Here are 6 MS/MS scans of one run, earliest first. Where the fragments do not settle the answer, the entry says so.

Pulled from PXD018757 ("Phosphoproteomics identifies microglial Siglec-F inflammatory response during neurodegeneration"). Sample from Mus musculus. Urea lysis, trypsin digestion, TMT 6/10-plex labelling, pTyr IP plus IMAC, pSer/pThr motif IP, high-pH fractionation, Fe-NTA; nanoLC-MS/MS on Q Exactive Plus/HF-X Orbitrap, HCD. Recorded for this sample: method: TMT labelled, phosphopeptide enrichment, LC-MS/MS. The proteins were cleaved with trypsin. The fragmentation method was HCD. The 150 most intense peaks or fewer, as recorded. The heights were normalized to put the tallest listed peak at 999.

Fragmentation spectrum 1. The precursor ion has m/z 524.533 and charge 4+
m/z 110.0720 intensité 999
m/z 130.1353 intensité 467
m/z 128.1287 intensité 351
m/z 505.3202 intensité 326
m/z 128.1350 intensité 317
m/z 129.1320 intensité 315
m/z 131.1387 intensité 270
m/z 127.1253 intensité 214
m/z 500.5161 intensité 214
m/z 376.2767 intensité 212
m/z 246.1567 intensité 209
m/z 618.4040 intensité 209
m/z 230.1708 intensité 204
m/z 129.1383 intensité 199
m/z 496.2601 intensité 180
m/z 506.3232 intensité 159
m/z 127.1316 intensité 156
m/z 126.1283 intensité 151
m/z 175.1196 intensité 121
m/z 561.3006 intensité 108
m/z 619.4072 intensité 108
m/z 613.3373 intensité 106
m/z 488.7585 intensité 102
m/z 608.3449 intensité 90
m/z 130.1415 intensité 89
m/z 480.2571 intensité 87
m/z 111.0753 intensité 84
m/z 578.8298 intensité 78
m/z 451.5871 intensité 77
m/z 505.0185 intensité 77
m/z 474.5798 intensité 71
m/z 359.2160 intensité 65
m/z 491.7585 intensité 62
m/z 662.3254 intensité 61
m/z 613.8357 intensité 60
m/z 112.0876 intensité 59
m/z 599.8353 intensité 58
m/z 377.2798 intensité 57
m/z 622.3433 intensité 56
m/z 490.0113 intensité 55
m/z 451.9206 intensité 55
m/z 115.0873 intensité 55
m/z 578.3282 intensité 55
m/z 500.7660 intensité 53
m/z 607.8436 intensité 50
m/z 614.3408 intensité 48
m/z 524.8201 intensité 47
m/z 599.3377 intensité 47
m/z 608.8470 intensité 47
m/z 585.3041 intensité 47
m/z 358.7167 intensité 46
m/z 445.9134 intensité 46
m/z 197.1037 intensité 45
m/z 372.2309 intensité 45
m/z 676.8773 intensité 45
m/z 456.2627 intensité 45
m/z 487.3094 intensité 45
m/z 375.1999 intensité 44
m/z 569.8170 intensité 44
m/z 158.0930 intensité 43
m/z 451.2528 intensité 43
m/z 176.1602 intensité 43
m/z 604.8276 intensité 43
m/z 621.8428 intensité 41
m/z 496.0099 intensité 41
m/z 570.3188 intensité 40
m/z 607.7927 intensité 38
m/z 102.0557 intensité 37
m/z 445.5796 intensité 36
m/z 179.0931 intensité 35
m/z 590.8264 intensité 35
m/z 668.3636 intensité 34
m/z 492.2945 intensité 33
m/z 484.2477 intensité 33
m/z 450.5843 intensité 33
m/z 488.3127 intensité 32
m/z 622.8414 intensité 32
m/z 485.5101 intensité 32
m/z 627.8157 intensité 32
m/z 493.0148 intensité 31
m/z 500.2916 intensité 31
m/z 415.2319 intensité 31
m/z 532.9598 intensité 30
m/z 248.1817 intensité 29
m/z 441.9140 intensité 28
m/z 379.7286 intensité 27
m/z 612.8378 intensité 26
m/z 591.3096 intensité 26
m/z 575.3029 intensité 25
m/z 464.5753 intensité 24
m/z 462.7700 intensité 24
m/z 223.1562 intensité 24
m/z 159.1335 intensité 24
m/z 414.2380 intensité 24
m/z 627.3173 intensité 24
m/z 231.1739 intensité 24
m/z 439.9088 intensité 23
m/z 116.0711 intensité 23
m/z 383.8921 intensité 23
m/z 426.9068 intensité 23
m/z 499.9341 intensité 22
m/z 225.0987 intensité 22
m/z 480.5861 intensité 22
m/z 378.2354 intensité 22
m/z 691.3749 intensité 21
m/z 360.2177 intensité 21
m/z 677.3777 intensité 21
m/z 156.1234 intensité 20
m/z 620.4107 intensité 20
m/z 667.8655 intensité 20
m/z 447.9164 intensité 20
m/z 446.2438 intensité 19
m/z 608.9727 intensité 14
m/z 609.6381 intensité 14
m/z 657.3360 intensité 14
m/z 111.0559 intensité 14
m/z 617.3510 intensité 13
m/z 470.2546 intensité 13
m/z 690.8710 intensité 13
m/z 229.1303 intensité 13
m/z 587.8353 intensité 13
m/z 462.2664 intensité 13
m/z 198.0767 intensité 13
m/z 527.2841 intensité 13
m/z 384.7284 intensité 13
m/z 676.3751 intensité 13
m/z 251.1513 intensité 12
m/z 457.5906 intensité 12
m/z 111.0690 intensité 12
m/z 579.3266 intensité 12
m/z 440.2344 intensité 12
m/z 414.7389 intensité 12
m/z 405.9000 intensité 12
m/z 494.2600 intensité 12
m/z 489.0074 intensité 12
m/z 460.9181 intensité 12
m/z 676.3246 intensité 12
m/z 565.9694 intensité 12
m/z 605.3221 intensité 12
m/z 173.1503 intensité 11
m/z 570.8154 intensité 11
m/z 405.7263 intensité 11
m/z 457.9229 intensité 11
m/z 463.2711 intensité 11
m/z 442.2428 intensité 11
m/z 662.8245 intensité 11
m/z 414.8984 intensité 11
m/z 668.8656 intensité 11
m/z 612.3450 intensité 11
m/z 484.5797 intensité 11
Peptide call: [+229.1629]-ESRRS[+79.9663]LTNSHLEK[+229.1629]
Chance of being right: 0.75
Close rivals: [+229.1629]-ES[+79.9663]RRSLTNSHLEK[+229.1629], 0.15; [+229.1629]-ESRRSLT[+79.9663]NSHLEK[+229.1629], 0.10
These differ only in where the modification sits.
Labelled peaks (first sequence):
immonium E 102.0557
immonium H 110.0720
immonium H isotope 111.0753
immonium R-NH3 112.0876
tag reporter 126.1283
tag reporter 127.1253
tag reporter 127.1316
tag reporter 128.1287
tag reporter 128.1350
tag reporter 129.1320
tag reporter 129.1383
tag reporter 130.1353
tag reporter 130.1415
tag reporter 131.1387
intact tag 230.1708
intact tag isotope 231.1739
b1 359.2160
b1 isotope 360.2177
y1 376.2767
y1 isotope 377.2798
y4++ 378.2354
b4++ 379.7286
b5-H3PO4++ 414.2380
b5-H3PO4++ isotope 414.7389
y2-H2O 487.3094
y2 505.3202
y2 isotope 506.3232
b8-H3PO4++ 578.3282
b8-H3PO4++ isotope 578.8298
b8-H3PO4++ 2nd isotope 579.3266
y3 618.4040
y3 isotope 619.4072
y3 2nd isotope 620.4107
b9-H3PO4++ 621.8428
b9-H3PO4++ isotope 622.3433
b9-H3PO4++ 2nd isotope 622.8414
b8++ 627.3173
b8++ isotope 627.8157
b9-NH3++ 662.3254
b9-NH3++ isotope 662.8245

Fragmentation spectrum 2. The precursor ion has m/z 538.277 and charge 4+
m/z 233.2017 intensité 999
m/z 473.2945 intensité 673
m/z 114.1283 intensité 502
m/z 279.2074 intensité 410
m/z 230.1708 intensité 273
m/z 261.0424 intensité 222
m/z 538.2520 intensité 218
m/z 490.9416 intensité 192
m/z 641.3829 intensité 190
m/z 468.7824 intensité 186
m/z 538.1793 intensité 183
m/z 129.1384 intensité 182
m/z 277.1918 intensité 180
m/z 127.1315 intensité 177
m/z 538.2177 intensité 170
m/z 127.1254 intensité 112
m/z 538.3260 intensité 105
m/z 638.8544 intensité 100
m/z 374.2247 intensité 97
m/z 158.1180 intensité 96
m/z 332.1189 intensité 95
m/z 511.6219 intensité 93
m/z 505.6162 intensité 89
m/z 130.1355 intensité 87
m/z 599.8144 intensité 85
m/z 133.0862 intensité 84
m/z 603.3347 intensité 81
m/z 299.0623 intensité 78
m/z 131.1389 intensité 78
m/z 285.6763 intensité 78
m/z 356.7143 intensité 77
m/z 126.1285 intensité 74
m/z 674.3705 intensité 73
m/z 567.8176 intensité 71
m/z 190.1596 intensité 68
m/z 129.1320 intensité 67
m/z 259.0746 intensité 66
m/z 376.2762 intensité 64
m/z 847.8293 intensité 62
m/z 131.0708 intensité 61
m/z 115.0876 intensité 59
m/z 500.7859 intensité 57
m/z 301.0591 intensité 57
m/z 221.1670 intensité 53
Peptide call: [+229.1629]-GSVPAAAAES[+79.9663]PSM[+15.9949]HRK[+229.1629]
Chance of being right: 0.85
Close rivals: [+229.1629]-GSVPAAAAESPS[+79.9663]M[+15.9949]HRK[+229.1629], 0.05
These differ only in where the modification sits.
Labelled peaks (first sequence):
tag reporter 126.1285
tag reporter 127.1254
tag reporter 127.1315
tag reporter 129.1320
tag reporter 129.1384
tag reporter 130.1355
tag reporter 131.1389
intact tag 230.1708
b2 374.2247
y1 376.2762
y6-CH4SO++ 468.7824
b3 473.2945
y6++ 500.7859
y8-H3PO4++ 599.8144
b5 641.3829

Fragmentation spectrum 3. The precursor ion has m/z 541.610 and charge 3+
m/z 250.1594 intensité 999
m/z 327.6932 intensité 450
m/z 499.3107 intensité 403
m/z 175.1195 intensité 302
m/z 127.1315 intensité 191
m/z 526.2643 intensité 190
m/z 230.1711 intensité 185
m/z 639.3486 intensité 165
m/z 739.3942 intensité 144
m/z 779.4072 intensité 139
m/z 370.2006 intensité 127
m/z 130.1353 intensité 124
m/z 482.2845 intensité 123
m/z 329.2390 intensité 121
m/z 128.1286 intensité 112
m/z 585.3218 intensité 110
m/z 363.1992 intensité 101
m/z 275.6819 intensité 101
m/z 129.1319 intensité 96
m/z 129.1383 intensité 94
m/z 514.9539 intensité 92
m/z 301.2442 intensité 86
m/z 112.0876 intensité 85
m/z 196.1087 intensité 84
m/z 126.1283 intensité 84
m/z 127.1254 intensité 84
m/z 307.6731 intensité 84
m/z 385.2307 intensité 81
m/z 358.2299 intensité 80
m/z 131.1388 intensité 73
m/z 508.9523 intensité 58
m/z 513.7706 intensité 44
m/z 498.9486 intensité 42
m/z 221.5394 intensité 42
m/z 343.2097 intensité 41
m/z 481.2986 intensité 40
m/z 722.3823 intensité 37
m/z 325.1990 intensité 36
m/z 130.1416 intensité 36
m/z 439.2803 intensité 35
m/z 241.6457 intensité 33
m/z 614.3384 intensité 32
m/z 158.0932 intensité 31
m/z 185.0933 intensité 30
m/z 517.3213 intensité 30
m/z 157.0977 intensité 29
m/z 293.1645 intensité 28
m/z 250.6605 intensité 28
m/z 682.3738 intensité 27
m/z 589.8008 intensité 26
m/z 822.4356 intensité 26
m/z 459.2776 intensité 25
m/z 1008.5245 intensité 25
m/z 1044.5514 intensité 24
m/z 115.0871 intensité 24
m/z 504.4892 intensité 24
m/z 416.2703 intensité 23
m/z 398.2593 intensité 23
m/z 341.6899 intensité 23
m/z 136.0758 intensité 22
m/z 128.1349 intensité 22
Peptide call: [+229.1629]-VSTPS[+79.9663]LDDPARR
Chance of being right: 0.55
Close rivals: [+229.1629]-VST[+79.9663]PSLDDPARR, 0.45
These differ only in where the modification sits.
Labelled peaks (first sequence):
immonium R-NH3 112.0876
tag reporter 126.1283
tag reporter 127.1254
tag reporter 127.1315
tag reporter 128.1286
tag reporter 128.1349
tag reporter 129.1319
tag reporter 129.1383
tag reporter 130.1353
tag reporter 130.1416
tag reporter 131.1388
y1-NH3 158.0932
y1 175.1195
intact tag 230.1711
y4-NH3++ 241.6457
y4++ 250.1594
y4++ isotope 250.6605
a1 301.2442
y5++ 307.6731
internal PAR 325.1990
b1 329.2390
y3-NH3 385.2307
b2-H2O 398.2593
b2 416.2703
y4-H2O 481.2986
y4-NH3 482.2845
y4 499.3107
parent-H3PO4+++ 508.9523
b3 517.3213
y5 614.3384
y9-H3PO4 1008.5245

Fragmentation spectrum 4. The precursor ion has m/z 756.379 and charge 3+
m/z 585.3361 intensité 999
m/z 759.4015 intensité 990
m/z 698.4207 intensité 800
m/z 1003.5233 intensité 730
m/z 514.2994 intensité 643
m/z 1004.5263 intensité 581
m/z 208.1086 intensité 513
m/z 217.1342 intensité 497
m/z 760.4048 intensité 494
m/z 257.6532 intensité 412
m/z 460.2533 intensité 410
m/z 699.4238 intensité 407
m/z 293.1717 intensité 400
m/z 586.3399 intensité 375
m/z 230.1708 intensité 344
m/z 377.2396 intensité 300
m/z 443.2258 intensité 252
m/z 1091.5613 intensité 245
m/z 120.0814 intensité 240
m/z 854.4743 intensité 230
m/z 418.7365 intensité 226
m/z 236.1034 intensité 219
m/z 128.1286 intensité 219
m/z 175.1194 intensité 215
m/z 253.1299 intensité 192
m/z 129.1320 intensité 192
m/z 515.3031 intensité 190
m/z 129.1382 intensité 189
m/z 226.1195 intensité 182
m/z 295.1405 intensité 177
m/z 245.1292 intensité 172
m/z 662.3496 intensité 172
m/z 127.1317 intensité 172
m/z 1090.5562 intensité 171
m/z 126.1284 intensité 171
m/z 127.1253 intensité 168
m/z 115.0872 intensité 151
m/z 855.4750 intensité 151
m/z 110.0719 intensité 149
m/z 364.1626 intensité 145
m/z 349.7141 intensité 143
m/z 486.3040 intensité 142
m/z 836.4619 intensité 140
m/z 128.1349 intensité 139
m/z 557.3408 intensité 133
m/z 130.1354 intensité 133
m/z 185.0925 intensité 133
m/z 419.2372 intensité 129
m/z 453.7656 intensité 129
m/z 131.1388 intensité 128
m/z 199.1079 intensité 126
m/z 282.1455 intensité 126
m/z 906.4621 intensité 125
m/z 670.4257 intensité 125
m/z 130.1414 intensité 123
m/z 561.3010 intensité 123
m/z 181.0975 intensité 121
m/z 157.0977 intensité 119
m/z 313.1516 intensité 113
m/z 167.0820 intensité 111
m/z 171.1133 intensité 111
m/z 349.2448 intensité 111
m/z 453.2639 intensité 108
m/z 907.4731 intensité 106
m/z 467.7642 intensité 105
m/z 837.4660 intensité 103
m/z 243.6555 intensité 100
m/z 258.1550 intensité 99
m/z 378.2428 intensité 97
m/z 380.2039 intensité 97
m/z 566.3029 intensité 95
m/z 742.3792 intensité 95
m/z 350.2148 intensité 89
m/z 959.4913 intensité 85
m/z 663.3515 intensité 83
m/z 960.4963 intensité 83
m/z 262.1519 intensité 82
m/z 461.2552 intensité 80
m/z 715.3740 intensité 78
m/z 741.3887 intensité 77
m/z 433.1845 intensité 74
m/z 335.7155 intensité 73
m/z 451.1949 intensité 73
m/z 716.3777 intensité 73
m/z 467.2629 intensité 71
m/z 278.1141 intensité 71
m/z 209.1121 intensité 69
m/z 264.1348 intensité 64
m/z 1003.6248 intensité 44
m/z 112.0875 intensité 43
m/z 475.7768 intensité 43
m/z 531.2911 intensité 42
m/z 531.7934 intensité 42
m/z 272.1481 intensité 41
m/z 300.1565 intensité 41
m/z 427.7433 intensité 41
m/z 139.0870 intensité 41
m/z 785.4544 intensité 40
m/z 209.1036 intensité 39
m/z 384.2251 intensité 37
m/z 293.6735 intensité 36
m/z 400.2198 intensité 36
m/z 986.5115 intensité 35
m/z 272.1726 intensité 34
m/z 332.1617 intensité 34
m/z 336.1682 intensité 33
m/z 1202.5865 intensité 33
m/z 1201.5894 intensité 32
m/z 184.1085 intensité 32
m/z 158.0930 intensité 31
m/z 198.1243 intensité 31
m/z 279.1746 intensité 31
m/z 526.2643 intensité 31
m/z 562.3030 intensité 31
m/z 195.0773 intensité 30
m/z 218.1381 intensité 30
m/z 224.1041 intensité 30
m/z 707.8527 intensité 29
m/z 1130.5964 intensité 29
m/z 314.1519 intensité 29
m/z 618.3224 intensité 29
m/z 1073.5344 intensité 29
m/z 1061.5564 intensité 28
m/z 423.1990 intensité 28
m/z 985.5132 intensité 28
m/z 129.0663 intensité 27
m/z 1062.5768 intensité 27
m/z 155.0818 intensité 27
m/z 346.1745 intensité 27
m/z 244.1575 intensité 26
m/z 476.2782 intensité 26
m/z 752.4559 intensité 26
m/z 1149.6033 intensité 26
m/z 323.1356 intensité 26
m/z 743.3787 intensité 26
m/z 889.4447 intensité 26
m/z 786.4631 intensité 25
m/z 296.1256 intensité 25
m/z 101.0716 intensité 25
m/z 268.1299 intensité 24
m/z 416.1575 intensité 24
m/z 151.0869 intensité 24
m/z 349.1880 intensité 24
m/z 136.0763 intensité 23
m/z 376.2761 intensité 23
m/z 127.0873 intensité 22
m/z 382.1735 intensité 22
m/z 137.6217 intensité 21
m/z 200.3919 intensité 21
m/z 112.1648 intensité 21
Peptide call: [+229.1629]-FHALSS[+79.9663]PQSPFPTTPTSR
Chance of being right: 0.90
Close rivals: [+229.1629]-FHALS[+79.9663]SPQSPFPTTPTSR, 0.05
These differ only in where the modification sits.
Labelled peaks (first sequence):
immonium Q 101.0716
immonium H 110.0719
immonium R-NH3 112.0875
immonium F 120.0814
tag reporter 126.1284
tag reporter 127.1253
tag reporter 127.1317
tag reporter 128.1286
tag reporter 128.1349
tag reporter 129.1320
tag reporter 129.1382
tag reporter 130.1354
tag reporter 130.1414
tag reporter 131.1388
internal SP-CO 157.0977
y1-NH3 158.0930
internal SP-H2O 167.0820
internal PT-CO 171.1133
y1 175.1194
internal PT-H2O 181.0975
internal SP 185.0925
internal PQ-CO 198.1243
internal PT 199.1079
internal HA 209.1036
internal PF-CO 217.1342
internal PF-CO isotope 218.1381
internal PQ 226.1195
intact tag 230.1708
internal PF 245.1292
b2++ 257.6532
b2++ isotope 258.1550
y2 262.1519
y5-H2O++ 272.1481
internal PTT-H2O 282.1455
b3++ 293.1717
b3++ isotope 293.6735
internal PQS-H2O 295.1405
internal PTT 300.1565
internal PQS 313.1516
internal SPF-H2O 314.1519
internal SPF 332.1617
y3-NH3 346.1745
a1 349.2448
b4++ 349.7141
b4++ isotope 350.2148
b1 377.2396
b1 isotope 378.2428
y7++ 380.2039
b5-H2O++ 384.2251
b6-H3PO4++ 427.7433
y4-NH3 443.2258
y4 460.2533
y4 isotope 461.2552
a2 486.3040
b2 514.2994
b2 isotope 515.3031
a3 557.3408
y5 561.3010
y5 isotope 562.3030
b3 585.3361
b3 isotope 586.3399
y6 662.3496
y6 isotope 663.3515
a4 670.4257
b4 698.4207
b4 isotope 699.4238
y7-H2O 741.3887
y7-NH3 742.3792
y7-NH3 isotope 743.3787
y7 759.4015
y7 isotope 760.4048
b5 785.4544
b5 isotope 786.4631
b6-H3PO4 854.4743
b6-H3PO4 isotope 855.4750
y8-NH3 889.4447
y8 906.4621
y8 isotope 907.4731
y9-H2O 985.5132
y9 1003.5233
y9 isotope 1004.5263
y10-NH3 1073.5344
y10 1090.5562
y11-NH3 1201.5894
y11-NH3 isotope 1202.5865

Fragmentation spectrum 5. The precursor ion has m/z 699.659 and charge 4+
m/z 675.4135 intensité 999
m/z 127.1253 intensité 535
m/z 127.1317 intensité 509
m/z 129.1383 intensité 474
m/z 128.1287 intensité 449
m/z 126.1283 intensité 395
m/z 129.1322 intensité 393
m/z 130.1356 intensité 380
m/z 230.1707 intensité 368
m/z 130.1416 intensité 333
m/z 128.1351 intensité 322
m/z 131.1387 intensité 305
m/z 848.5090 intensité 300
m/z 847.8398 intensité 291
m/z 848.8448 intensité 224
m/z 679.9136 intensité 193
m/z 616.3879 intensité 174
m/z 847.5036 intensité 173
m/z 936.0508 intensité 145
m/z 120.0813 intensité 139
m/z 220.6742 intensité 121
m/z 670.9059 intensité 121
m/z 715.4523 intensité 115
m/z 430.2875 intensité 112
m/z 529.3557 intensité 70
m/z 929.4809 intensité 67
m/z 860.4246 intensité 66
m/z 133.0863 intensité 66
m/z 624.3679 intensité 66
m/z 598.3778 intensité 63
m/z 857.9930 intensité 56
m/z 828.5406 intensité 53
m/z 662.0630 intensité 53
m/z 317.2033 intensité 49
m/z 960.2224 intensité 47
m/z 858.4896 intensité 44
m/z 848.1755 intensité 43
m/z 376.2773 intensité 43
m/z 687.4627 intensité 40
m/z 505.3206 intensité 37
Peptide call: [+229.1629]-SLVSVLPEK[+229.1629]K[+229.1629]PS[+79.9663]EEEK[+229.1629]
Chance of being right: 0.99
Labelled peaks:
tag reporter 126.1283
tag reporter 127.1253
tag reporter 127.1317
tag reporter 128.1287
tag reporter 128.1351
tag reporter 129.1322
tag reporter 129.1383
tag reporter 130.1356
tag reporter 130.1416
tag reporter 131.1387
intact tag 230.1707
b1 317.2033
y1 376.2773
b2 430.2875
y2 505.3206
b3 529.3557
b4-H2O 598.3778
b4 616.3879
a5 687.4627
b5 715.4523
b6 828.5406
y6-H3PO4 929.4809

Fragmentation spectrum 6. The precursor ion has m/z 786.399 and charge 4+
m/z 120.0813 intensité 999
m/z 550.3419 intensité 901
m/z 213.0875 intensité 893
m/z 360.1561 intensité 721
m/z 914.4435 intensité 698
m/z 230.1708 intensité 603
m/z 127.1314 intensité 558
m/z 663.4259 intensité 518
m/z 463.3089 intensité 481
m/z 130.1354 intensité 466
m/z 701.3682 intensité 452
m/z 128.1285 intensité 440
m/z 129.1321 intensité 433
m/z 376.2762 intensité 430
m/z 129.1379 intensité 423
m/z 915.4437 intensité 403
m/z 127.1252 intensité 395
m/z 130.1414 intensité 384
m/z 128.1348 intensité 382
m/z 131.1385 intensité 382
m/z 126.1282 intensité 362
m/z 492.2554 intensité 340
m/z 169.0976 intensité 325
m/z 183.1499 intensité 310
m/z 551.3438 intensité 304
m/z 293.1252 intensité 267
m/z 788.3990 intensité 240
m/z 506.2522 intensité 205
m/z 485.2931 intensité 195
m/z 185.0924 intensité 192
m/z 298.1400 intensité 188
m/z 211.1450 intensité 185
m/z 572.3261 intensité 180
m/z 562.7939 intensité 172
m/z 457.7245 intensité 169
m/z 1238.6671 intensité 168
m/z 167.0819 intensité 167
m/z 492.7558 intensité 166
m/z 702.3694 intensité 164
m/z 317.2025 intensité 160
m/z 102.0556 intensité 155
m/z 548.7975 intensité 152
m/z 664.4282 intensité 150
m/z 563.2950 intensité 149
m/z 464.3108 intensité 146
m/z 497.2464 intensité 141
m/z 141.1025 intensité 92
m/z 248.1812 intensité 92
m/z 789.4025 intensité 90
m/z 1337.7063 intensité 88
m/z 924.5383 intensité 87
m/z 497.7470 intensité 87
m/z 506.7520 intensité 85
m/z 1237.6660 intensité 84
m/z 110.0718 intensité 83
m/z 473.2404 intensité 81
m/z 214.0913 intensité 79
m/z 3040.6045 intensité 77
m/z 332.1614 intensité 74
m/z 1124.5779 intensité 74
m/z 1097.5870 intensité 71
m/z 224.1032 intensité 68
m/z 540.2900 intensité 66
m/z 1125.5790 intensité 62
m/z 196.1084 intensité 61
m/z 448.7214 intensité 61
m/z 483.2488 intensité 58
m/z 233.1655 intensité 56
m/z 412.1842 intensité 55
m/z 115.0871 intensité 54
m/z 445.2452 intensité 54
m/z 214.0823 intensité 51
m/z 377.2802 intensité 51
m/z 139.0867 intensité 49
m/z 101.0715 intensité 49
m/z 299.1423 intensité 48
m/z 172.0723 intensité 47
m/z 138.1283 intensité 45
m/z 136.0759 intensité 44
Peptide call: [+229.1629]-SPASESGS[+79.9663]PLLPDFLPAENGGFLSSK[+229.1629]
Chance of being right: 0.98
Labelled peaks:
immonium E 102.0556
immonium F 120.0813
tag reporter 126.1282
tag reporter 127.1252
tag reporter 127.1314
tag reporter 128.1285
tag reporter 128.1348
tag reporter 129.1321
tag reporter 129.1379
tag reporter 130.1354
tag reporter 130.1414
tag reporter 131.1385
internal PA-CO 141.1025
internal PA 169.0976
internal NG 172.0723
internal PL-CO 183.1499
internal PD-CO 185.0924
internal PL 211.1450
internal PD 213.0875
internal PD isotope 214.0913
intact tag 230.1708
internal PAE 298.1400
internal PAE isotope 299.1423
b1 317.2025
internal PDF 360.1561
y1 376.2762
y1 isotope 377.2802
internal PAEN 412.1842
y2 463.3089
y2 isotope 464.3108
internal LPDF 473.2404
b3 485.2931
y3 550.3419
y3 isotope 551.3438
b4 572.3261
y4 663.4259
y4 isotope 664.4282
b5 701.3682
b5 isotope 702.3694
b6 788.3990
b6 isotope 789.4025
b8-H3PO4 914.4435
b8-H3PO4 isotope 915.4437
y7 924.5383
b10-H3PO4 1124.5779
b10-H3PO4 isotope 1125.5790
b11-H3PO4 1237.6660
y10 1238.6671